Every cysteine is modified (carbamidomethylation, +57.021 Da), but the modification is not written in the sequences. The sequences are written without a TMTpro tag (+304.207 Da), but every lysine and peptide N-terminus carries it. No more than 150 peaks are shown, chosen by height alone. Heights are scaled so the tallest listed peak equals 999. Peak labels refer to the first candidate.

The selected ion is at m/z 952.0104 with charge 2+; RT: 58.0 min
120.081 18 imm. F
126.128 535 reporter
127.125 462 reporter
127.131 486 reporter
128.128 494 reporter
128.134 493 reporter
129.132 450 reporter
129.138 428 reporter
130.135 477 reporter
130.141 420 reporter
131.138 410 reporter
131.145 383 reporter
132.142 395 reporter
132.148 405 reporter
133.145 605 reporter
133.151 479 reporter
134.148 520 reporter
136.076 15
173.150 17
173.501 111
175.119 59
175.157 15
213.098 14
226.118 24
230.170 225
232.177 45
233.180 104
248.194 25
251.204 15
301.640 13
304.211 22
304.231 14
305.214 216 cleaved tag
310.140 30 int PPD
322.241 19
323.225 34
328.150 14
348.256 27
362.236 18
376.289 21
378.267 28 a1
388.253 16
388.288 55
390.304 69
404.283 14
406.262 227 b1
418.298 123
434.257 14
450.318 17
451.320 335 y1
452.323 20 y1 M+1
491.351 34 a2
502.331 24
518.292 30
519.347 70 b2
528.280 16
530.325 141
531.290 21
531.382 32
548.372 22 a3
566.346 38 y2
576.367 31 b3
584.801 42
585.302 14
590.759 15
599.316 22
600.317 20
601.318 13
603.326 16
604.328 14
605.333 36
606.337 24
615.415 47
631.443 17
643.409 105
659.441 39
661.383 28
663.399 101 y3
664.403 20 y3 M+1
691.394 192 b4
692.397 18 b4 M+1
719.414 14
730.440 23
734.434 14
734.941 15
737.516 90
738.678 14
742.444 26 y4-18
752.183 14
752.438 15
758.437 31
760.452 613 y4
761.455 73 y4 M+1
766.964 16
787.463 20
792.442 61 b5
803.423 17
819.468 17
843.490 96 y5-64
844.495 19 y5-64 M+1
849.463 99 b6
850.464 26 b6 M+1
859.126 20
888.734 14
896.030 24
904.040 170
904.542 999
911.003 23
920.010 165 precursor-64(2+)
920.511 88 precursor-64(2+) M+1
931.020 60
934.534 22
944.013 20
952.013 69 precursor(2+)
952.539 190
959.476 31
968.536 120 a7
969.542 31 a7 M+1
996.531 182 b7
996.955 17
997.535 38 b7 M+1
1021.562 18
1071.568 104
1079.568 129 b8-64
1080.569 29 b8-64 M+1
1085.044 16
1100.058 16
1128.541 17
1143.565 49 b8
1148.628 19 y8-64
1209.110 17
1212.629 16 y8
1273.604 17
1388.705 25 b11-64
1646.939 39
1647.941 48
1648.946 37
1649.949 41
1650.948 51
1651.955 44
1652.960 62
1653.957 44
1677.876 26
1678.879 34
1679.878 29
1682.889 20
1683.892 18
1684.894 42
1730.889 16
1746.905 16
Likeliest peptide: TLGDTGFM(+15.99)PPDK
Estimated probability: 99%
Molecular formula: C72[13C]14H137N15[15N]4O26S | Intensity explained: 70% | Backbone bonds with an ion: 11 of 11 | Protein match: Serine/threonine-protein phosphatase PGAM5, mitochondrial (Pgam5, Q562B5) | Taxon: Rattus norvegicus | Measured neutral mass: 1902.006 Da | Order not fixed by the main ion series: none

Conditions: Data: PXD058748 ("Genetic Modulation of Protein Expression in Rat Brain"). The origin of the sample is Rattus norvegicus. Enzyme used for proteolysis: trypsin. Measured on Orbitrap Fusion (HCD).